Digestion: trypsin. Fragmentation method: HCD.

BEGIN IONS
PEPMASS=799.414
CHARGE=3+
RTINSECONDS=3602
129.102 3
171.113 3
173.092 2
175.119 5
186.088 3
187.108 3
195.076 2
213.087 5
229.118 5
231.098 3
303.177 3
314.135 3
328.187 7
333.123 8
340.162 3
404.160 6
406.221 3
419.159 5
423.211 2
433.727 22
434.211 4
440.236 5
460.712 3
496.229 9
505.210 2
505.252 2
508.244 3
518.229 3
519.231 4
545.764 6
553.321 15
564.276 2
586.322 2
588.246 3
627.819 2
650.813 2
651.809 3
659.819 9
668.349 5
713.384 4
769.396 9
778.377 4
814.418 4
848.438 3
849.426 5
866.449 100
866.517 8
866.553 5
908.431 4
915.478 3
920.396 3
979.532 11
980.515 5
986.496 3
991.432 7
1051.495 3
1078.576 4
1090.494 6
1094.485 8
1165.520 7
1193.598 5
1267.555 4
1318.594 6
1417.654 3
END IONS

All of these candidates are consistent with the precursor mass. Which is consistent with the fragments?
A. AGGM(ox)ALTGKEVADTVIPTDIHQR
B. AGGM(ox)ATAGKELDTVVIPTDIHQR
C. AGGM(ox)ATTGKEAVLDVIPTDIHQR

Selected: C, AGGM(ox)ATTGKEAVLDVIPTDIHQR.

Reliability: very high, 99%
Peak identities: 175.119: y1, 303.177: y2, 440.236: y3, 553.321: y4, 668.349: y5, 769.396: y6, 866.449: y7, 433.727: y7^2, 979.532: y8, 186.088: b3, 333.123: b4, 404.160: b5, 505.210: b6, 460.712: b10^2, 496.229: b11^2, 545.764: b12^2, 659.819: b14^2, 814.418: b17^2, 423.211: y3-17, 848.438: y7-18, 849.426: y7-17, 340.162: b5-64, 588.246: b7-18, 650.813: b14-18^2, 171.113: int. AV, 173.092: int. AT, 229.118: int. LD, 314.135: int. PTD, 328.187: int. VLD, 564.276: int. PTDIH